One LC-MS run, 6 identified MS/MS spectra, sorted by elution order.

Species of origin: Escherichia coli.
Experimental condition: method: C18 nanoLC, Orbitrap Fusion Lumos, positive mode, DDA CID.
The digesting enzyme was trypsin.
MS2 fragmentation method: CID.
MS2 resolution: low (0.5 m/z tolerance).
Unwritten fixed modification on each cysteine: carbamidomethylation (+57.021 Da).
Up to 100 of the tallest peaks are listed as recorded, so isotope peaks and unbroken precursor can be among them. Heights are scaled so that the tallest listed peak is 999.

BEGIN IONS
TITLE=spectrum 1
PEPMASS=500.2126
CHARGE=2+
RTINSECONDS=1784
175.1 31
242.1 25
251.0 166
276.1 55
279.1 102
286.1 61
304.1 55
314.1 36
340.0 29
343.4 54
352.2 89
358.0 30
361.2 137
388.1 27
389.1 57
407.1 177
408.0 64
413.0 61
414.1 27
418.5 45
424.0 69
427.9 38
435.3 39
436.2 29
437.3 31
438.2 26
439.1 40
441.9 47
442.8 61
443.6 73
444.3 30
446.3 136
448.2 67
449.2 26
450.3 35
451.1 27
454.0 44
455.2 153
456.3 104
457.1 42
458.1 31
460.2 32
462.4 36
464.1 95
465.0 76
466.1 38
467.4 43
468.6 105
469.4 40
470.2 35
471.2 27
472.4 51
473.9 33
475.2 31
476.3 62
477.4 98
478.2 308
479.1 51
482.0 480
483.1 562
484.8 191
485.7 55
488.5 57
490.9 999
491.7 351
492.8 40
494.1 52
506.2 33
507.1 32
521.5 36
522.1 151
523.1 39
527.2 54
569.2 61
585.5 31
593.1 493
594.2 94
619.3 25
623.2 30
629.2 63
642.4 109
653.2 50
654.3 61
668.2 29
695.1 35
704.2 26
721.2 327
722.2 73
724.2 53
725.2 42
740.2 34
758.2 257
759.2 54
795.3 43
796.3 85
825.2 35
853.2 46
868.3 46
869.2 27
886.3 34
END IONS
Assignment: DYQADMTR [99%]
Chemical formula: C40H62N12O16S
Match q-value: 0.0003
Species: Escherichia coli
Measured neutral mass: 998.411 Da
Labelled peaks: 175.1 [y1], 251.0 [a2], 276.1 [y2], 279.1 [b2], 352.2 [y6-H2O++], 361.2 [y6++], 407.1 [b3 or y3], 460.2 [b4-H2O], 478.2 [b4], 479.1 [b4 isotope], 490.9 [precursor-H2O++], 522.1 [y4], 523.1 [y4 isotope], 593.1 [y5], 594.2 [y5 isotope], 704.2 [y6-NH3], 721.2 [y6], 722.2 [y6 isotope], 724.2 [b6], 825.2 [b7]

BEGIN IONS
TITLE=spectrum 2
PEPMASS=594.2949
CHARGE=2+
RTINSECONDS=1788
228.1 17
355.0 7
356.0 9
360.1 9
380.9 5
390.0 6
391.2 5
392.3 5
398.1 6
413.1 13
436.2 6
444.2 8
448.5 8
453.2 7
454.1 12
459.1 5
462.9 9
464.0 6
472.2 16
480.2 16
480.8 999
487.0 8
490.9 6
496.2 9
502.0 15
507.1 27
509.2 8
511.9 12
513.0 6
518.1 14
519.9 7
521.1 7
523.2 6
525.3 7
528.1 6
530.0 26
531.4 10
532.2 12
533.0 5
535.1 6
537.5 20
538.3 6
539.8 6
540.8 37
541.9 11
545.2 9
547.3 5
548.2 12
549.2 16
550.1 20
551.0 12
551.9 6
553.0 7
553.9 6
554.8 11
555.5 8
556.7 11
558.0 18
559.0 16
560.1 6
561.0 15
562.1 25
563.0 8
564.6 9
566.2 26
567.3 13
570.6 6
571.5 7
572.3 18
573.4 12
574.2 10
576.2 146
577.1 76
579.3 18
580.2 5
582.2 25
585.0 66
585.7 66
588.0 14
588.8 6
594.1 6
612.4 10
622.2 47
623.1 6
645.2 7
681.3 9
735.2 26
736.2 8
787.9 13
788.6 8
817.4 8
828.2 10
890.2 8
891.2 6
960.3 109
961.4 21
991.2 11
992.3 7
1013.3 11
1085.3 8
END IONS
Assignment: LNPQIDM(ox)GQR [99%]
Chemical formula: C48H82N16O17S
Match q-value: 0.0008
Species: Escherichia coli
Measured neutral mass: 1186.575 Da
Labelled peaks: 480.8 [y8++], 507.1 [y4], 566.2 [b5], 567.3 [b5 isotope], 622.2 [y5], 623.1 [y5 isotope], 735.2 [y6], 736.2 [y6 isotope], 960.3 [y8], 961.4 [y8 isotope]

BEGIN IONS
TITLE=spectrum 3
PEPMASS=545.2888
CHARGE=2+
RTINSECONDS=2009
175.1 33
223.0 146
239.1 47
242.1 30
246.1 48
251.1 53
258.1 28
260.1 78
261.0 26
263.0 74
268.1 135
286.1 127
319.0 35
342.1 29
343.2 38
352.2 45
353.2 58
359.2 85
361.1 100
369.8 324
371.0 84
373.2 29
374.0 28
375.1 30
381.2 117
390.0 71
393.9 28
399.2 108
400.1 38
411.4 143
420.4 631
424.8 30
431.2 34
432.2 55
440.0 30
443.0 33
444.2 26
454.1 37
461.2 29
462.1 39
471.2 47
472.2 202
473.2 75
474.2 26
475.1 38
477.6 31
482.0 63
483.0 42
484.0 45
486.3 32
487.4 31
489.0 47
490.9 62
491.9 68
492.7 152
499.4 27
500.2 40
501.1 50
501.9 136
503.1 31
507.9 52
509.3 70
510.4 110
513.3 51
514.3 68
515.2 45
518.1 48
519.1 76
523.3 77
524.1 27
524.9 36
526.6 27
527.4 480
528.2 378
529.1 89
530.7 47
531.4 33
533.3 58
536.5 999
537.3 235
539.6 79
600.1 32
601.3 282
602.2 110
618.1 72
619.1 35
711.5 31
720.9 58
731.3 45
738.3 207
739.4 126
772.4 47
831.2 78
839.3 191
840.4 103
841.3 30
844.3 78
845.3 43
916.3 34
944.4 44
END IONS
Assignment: SYTHELIAR [99%]
Chemical formula: C48H76N14O15
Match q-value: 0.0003
Species: Escherichia coli
Measured neutral mass: 1088.563 Da
Labelled peaks: 175.1 [y1], 223.0 [a2], 246.1 [y2], 251.1 [b2], 359.2 [y3], 369.8 [y6++], 420.4 [y7++], 471.2 [b4-H2O], 472.2 [y4], 473.2 [y4 isotope], 489.0 [b4], 492.7 [y8-H2O++], 501.9 [y8++], 536.5 [precursor-H2O++], 600.1 [b5-H2O], 601.3 [y5], 602.2 [y5 isotope], 618.1 [b5], 619.1 [b5 isotope], 731.3 [b6], 738.3 [y6], 739.4 [y6 isotope], 839.3 [y7], 840.4 [y7 isotope], 844.3 [b7], 845.3 [b7 isotope]

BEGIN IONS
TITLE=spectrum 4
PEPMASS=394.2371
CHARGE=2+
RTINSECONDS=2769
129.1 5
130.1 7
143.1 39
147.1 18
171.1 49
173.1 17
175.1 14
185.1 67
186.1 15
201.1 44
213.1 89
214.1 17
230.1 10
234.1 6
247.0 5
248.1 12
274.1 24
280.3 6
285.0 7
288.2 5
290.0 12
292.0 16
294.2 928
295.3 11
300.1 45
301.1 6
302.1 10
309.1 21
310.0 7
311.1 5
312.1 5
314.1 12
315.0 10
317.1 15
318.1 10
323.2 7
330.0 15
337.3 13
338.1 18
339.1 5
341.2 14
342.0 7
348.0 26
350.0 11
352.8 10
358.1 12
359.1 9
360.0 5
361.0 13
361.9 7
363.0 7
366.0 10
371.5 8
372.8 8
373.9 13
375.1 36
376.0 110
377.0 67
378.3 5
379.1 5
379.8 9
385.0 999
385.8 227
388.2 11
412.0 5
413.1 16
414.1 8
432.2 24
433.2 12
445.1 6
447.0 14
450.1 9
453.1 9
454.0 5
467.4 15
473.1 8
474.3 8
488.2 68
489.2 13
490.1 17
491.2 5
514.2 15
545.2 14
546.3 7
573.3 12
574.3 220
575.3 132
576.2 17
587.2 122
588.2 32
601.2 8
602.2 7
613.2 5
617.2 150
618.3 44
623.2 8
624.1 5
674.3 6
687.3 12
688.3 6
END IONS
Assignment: AVELTVR [95%]
Chemical formula: C34H62N10O11
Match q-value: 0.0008
Species: Escherichia coli
Measured neutral mass: 786.460 Da
Labelled peaks: 143.1 [a2], 171.1 [b2], 274.1 [y2], 300.1 [b3], 309.1 [y5++], 375.1 [y3], 385.0 [precursor-H2O++], 488.2 [y4], 489.2 [y4 isotope], 617.2 [y5], 618.3 [y5 isotope]

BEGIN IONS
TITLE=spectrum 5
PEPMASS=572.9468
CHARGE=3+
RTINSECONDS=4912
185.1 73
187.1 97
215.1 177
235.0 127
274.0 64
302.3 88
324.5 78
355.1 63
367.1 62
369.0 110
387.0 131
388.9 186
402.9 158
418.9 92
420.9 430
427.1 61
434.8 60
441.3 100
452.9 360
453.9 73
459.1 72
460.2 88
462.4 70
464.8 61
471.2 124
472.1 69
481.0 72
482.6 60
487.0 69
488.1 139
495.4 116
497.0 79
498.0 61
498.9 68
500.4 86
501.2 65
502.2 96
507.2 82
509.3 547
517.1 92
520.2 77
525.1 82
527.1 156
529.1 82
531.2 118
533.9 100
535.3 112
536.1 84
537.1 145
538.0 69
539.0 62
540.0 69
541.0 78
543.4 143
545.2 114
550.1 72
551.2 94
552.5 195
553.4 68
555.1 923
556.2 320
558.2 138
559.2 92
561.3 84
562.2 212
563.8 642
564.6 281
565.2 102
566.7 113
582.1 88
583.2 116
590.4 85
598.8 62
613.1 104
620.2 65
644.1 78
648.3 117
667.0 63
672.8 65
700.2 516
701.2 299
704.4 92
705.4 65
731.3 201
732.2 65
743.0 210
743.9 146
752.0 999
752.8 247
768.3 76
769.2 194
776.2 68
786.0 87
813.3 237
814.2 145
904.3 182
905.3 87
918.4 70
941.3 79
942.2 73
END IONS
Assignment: TIASFQQQLSDMGYK [99%]
Chemical formula: C75H117N19O25S
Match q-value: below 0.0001
Species: Escherichia coli
Measured neutral mass: 1715.819 Da
Labelled peaks: 187.1 [a2 or b4++], 215.1 [b2], 355.1 [b4-H2O], 367.1 [y3], 388.9 [b7++], 452.9 [b8++], 471.2 [y8++], 502.2 [b5-H2O], 509.3 [b9++], 520.2 [b5], 535.3 [y9++], 613.1 [y5], 648.3 [b6], 672.8 [y11++], 700.2 [y6], 701.2 [y6 isotope], 704.4 [b13++], 752.0 [y13++], 776.2 [b7], 786.0 [b14++], 813.3 [y7], 814.2 [y7 isotope], 904.3 [b8], 905.3 [b8 isotope], 941.3 [y8]

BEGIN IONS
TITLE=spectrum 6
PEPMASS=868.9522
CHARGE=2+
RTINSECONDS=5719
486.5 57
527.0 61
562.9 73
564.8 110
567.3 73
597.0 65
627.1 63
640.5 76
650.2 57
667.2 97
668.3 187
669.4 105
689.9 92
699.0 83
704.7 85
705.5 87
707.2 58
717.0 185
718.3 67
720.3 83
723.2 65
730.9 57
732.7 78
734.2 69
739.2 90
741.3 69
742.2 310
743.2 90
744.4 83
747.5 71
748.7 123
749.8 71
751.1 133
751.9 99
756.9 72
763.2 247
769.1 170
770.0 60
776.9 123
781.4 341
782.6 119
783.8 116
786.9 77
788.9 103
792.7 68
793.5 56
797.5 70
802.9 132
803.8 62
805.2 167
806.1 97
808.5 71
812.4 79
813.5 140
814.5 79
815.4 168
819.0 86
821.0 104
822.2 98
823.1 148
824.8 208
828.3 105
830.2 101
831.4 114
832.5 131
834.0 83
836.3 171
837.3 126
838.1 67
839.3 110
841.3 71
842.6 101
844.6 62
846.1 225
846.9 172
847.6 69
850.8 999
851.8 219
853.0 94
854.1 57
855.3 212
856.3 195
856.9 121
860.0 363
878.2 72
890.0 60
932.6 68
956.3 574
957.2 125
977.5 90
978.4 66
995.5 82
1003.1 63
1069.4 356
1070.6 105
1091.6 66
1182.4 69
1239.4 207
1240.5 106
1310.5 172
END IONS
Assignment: LALEAGLLTLDDDYSK [99%]
Chemical formula: C77H125N17O28
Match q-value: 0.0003
Species: Escherichia coli
Measured neutral mass: 1735.890 Da
Labelled peaks: 627.1 [y5], 650.2 [b7-H2O], 668.3 [b7], 669.4 [b7 isotope], 720.3 [y13++], 742.2 [y6], 743.2 [y6 isotope], 776.9 [y14++], 781.4 [b8], 782.6 [b8 isotope], 812.4 [y15++], 855.3 [y7], 860.0 [precursor-H2O++], 956.3 [y8], 957.2 [y8 isotope], 977.5 [b10-H2O], 978.4 [b10-H2O isotope], 995.5 [b10], 1069.4 [y9], 1182.4 [y10], 1239.4 [y11], 1240.5 [y11 isotope], 1310.5 [y12]